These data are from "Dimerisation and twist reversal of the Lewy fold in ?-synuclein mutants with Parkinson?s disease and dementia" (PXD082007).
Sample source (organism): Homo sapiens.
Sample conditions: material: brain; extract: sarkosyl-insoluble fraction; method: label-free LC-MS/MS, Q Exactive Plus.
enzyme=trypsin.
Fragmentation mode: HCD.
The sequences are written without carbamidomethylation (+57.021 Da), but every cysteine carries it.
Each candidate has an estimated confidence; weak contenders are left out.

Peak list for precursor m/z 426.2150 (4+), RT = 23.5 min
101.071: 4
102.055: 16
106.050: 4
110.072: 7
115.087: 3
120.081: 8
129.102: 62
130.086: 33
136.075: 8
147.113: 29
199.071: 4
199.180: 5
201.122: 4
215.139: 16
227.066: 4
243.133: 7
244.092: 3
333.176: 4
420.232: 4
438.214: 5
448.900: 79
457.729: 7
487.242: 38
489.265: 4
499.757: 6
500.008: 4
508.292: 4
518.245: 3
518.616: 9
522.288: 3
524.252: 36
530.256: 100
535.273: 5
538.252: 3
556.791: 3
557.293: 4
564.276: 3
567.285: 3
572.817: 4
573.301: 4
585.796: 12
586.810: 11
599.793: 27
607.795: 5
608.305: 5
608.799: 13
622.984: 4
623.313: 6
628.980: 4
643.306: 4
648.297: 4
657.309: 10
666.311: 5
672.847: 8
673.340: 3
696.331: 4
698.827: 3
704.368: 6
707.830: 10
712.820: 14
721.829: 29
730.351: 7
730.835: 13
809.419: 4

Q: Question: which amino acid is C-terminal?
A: Lysine (K).

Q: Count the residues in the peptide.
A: The peptide is 14 residues long.

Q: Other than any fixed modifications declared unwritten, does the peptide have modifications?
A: No, none to report.

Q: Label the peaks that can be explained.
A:
- y1 +K, 147.113
- y3 +GE, 333.176
- y7^2+, 438.214
- y9^2+ +AE, 538.252
- y11^2+ +IR, 672.847
- y11^3+, 448.900
- y12^3+ +D, 487.242
- y13^3+ +E, 530.256
- b2 +IE, 243.133
- y1-18, 129.102
- y1-17, 130.086
- y10-17^2+, 607.795
- b7-18, 809.419
- a2, 215.139
- Imm-Q, 101.071
- Imm-E, 102.055

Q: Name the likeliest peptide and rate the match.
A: IEDIRAEQEREGEK
Confidence in the match: high, 99%
Alternatives: nothing close

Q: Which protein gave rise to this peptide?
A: Interferon-induced GTP-binding protein Mx1 (MX1, P20591), residues 506 to 519.

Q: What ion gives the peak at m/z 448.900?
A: m/z 448.900, ion y11^3+, the last 11 residues (IRAEQEREGEK), charge 3+.